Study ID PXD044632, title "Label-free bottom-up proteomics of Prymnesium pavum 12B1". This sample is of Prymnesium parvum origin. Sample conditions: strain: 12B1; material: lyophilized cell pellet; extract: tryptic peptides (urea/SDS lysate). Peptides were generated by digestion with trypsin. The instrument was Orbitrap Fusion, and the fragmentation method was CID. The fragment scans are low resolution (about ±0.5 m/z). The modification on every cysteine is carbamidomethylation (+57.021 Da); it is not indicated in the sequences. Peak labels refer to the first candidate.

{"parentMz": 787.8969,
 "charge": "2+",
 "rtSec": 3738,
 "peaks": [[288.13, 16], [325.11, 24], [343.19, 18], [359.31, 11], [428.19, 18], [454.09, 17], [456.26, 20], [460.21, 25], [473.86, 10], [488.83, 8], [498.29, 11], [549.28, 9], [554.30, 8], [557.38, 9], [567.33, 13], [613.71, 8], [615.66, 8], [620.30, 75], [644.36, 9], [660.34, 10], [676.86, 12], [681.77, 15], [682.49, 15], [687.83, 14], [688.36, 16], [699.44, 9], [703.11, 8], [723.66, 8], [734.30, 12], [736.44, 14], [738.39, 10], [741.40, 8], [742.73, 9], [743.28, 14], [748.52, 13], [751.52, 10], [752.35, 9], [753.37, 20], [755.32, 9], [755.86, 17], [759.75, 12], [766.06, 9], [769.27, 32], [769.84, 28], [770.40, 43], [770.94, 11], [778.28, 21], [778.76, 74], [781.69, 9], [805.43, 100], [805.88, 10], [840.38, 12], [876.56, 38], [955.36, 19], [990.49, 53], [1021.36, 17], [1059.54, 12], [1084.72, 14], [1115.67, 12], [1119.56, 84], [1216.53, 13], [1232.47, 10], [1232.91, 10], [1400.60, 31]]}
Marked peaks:
- y2, 288.13
- y3, 359.31
- y4, 460.21
- y5, 620.30
- y7, 805.43
- y8, 876.56
- y9, 990.49
- y10, 1119.56
- y11, 1232.47
- y13^2+, 687.83
- b4, 343.19
- b5, 456.26
- b7, 699.44
- b8, 770.40
- b10, 955.36
- b12, 1216.53
- b14, 1400.60
- b4-H2O, 325.11
- b6-H2O, 567.33
- b8-NH3, 753.37
- a5, 428.19
- a6, 557.38
- prec-H2O^2+, 778.76
Sequence: LSAAIENAGQCTALR
ID confidence: confident
Modifications: only the fixed ones
Mass error: -5.7 ppm
Bonds covered: 11 of 14
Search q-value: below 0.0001
Residues the ladder does not order: L1-S2, G9-Q10